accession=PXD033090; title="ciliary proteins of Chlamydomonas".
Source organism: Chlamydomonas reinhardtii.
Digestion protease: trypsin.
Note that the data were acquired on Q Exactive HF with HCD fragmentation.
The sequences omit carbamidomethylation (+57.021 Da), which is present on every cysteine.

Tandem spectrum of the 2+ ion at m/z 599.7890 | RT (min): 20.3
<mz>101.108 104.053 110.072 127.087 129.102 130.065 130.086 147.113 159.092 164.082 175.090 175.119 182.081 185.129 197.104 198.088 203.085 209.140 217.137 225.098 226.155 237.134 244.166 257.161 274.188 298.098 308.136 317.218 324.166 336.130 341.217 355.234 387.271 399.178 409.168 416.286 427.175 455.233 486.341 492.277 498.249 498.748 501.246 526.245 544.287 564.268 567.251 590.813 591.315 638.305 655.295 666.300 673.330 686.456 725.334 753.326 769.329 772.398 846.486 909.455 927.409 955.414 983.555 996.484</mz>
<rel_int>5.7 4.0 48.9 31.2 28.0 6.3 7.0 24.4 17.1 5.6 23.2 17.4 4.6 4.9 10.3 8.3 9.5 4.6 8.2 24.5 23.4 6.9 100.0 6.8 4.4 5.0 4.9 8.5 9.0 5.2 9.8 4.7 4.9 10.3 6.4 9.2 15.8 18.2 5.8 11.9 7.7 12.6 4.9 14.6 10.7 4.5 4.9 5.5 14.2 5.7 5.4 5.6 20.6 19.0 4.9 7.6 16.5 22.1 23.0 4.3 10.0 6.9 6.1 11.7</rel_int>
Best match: AMSHVEGGWPK
Estimated probability: 99%
Molecular formula: C53H79N15O15S
Explained intensity: 66%
Bonds covered: 9 of 10
Residues the ladder does not order: none
Fragment ions: 101.108 = imm(K), 104.053 = imm(M), 110.072 = imm(H), 129.102 = y1-H2O, 130.086 = y1-NH3, 147.113 = y1, 159.092 = imm(W), 175.090 = a2, 197.104 = int(SH-CO), 203.085 = b2, 209.140 = int(HV-CO), 225.098 = int(SH), 226.155 = y2-H2O, 237.134 = int(HV), 244.166 = y2, 324.166 = int(SHV), 399.178 = a4, 409.168 = b4-H2O, 427.175 = b4, 455.233 = y8^2, 498.249 = a5, 498.748 = y9^2, 526.245 = b5, 544.287 = y5, 564.268 = y10^2, 673.330 = y6, 769.329 = b8, 772.398 = y7, 909.455 = y8, 927.409 = a9, 955.414 = b9, 996.484 = y9